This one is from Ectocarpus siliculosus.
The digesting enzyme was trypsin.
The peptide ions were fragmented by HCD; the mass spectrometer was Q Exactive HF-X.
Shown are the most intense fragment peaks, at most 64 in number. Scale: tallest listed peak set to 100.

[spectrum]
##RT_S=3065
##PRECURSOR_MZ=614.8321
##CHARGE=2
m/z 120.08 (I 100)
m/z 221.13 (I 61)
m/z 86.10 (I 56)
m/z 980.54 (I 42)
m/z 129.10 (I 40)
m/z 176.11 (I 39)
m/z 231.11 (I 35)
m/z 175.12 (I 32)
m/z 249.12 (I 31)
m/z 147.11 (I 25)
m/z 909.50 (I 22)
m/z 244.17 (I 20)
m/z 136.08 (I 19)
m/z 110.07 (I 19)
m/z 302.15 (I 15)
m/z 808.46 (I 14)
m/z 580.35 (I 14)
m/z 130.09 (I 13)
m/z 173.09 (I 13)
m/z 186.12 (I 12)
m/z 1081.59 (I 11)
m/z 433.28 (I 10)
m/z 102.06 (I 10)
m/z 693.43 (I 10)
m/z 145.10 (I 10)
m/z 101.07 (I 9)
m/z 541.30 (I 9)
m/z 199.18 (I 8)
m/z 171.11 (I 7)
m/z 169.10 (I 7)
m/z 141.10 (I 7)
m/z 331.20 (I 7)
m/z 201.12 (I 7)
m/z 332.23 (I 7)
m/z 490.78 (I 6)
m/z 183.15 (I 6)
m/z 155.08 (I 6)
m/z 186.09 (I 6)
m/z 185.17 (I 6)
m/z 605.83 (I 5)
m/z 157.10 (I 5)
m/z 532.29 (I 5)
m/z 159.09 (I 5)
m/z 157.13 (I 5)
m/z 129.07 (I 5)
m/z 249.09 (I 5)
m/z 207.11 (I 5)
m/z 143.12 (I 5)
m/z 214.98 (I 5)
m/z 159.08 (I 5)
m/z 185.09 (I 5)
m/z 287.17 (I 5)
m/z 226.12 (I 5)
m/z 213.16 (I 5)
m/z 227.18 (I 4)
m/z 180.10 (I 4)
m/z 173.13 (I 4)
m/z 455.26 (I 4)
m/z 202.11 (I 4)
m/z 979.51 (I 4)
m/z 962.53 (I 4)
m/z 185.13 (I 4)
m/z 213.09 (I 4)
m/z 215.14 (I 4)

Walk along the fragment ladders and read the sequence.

Precursor m/z = 614.8321, charge = 2+, neutral mass = 1227.650 Da.

The y ions, taken from the C-terminus, build up from water plus a proton (19.018):
y1 147.11: +128.09 = K
y3 332.23: +185.12 = a gap, perhaps G + K
y4 433.28: +101.05 = T
y5 580.35: +147.07 = F
y6 693.43: +113.08 = L/I
y7 808.46: +115.03 = D
y8 909.50: +101.04 = T
y9 980.54: +71.04 = A
y10 1081.59: +101.05 = T
From the final y ion to the whole peptide (MH+): 147.07 = F

Reading, N- to C-terminus: FTATDLFT<gap 185.12>K (unresolved stretches are given as masses). I and L are not distinguished.

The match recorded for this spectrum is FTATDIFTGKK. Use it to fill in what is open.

The gap of 185.12 is GK, calculated 185.116.
Its calculated mass is 1227.650 Da, and the precursor gives 1227.650.

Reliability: 99%
Assignments: 86.10 [immonium L/I] | 120.08 [immonium F] | 129.10 [y1-H2O] | 130.09 [y1-NH3] | 145.10 [int(TA-CO)] | 147.11 [y1] | 155.08 [int(TA-H2O)] | 159.08 [int(TG)] | 173.09 [int(TA)] | 186.12 [int(GK)] | 221.13 [a2] | 231.11 [b2-H2O] | 249.12 [b2] | 287.17 [int(TGK)] | 302.15 [b3-H2O] | 332.23 [y3] | 433.28 [y4] | 455.26 [y8^2] | 490.78 [y9^2] | 532.29 [y10-H2O^2] | 541.30 [y10^2] | 580.35 [y5] | 605.83 [precursor-H2O^2] | 693.43 [y6] | 808.46 [y7] | 909.50 [y8] | 962.53 [y9-H2O] | 980.54 [y9] | 1081.59 [y10]